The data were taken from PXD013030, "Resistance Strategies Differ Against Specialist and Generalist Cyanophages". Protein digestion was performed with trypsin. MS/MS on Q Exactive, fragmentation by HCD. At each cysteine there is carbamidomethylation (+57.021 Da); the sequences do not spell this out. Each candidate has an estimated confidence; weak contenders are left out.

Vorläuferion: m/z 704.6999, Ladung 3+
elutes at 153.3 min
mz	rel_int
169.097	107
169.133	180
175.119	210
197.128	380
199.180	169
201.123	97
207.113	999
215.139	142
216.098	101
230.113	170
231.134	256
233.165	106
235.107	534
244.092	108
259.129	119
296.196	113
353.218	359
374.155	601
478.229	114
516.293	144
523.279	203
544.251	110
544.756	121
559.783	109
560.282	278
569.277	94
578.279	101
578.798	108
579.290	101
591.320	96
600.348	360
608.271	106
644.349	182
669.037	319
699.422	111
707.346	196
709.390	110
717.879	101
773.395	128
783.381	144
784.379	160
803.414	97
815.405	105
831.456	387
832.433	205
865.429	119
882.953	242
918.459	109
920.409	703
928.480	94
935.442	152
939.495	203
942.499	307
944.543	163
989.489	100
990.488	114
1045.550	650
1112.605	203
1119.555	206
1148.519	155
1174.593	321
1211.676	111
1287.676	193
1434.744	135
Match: SFITTQFIEPSQESEIKK
Probability: 0.90
Modifications: none | Elemental formula: C95H150N22O32 | Monoisotopic mass: 2111.0787 Da | Error: -0.4 ppm | Share of listed intensity explained: 33% | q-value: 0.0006
Annotation: y9 = 1045.550, y9 2+ = 523.279, y10 = 1174.593, y11 = 1287.676, y11 2+ = 644.349, y12 = 1434.744, y12 2+ = 717.879, y14 2+ = 832.433, y15 2+ = 882.953, y16 2+ = 939.495, b2 = 235.107, y10-H2O 2+ = 578.798, y10-NH3 2+ = 579.290, y13-NH3 2+ = 773.395, a2 = 207.113, int. TTQF = 478.229